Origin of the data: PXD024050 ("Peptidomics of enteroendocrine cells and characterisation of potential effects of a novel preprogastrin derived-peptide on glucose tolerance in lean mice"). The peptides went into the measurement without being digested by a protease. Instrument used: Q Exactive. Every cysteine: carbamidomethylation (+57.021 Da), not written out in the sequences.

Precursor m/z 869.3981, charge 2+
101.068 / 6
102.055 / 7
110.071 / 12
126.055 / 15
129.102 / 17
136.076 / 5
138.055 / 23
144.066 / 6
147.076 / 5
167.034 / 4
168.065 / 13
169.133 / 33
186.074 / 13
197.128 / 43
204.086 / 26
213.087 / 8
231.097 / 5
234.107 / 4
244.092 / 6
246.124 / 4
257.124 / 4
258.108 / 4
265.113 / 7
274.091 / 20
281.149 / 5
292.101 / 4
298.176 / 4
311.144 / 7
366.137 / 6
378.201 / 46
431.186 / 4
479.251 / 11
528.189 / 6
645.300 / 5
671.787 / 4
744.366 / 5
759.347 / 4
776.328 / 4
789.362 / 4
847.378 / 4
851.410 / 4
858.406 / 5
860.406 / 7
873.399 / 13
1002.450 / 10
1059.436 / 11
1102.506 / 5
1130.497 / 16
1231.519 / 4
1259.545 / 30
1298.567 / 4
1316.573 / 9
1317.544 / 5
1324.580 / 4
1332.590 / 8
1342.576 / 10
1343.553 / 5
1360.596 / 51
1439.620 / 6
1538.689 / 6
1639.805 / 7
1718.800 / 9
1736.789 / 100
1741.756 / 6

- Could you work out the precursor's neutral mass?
  1736.782 Da, found by subtracting 1.00728 from the m/z and multiplying the difference by 2.

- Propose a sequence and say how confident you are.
  DQGSRTVEEGAETPVY
Match confidence: confident

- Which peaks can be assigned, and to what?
  102.055,immonium E
136.076,immonium Y
244.092,b2
258.108,int(EGA)
281.149,y2
298.176,int(TPV)
378.201,y3
479.251,y4
645.300,b6
671.787,b13-H2O 2+
744.366,b7
847.378,y8-H2O
860.406,precursor-H2O 2+
873.399,b8
1002.450,b9
1102.506,a11
1130.497,b11
1259.545,b12
1342.576,b13-H2O
1343.553,b13-NH3
1360.596,b13
1439.620,b14-H2O
1538.689,b15-H2O

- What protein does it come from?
  Carbonyl reductase [NADPH] 3 (Cbr3, Q8K354), residues 238 to 253.

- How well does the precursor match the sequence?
  Referenced to the computed m/z of 869.3999, the error is -2.1 ppm.

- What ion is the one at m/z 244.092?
  Assignment for m/z 244.092: b2, i.e. the first 2 residues (DQ), charge 1+.

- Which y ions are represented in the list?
  y2, y3 and y4.